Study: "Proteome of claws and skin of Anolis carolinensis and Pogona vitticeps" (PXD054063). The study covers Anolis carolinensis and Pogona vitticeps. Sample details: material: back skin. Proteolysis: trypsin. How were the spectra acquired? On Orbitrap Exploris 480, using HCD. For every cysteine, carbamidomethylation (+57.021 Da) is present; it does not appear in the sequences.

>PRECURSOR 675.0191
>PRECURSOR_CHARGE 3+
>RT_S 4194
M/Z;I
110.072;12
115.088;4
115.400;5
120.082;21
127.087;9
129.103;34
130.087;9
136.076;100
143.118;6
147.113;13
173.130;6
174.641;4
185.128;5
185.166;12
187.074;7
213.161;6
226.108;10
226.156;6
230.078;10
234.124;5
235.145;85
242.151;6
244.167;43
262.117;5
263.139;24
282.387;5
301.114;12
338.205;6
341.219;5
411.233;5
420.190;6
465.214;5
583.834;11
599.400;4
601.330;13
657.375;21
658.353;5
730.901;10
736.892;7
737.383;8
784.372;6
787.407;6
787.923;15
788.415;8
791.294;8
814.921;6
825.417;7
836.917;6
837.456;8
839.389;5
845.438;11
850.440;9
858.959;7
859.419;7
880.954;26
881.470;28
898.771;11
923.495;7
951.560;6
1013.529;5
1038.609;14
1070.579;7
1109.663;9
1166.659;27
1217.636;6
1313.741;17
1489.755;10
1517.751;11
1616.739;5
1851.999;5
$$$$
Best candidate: YVADNFFGASQIRPNVPK
How sure: confident, 99%
Molecular formula: C93H139N25O26
Calculated monoisotopic mass: 2022.0323 Da
Explained intensity: 63%
Bonds covered: 11 of 17
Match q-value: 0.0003
Protein match: Collagen alpha-1(VII) chain isoform X1 (COL7A1, A0ABM5FJS4)
Residues: 202-219
Stretches of unproven order: Y1-V2, Q11-V16
Identified fragments:
120.082 imm. F
129.103 y1-H2O
130.087 y1-NH3
136.076 imm. Y
147.113 y1
226.156 y2-H2O
230.078 DN internal
234.124 NF-CO internal
235.145 a2
242.151 QI internal
244.167 y2
262.117 NF internal
263.139 b2
301.114 ADN internal
583.834 y11^2
657.375 y12^2
730.901 y13^2
787.923 y14^2
836.917 y15-NH3^2
839.389 b7-H2O
845.438 y15^2
880.954 y16^2
951.560 y8
1038.609 y9
1109.663 y10
1166.659 y11
1313.741 y12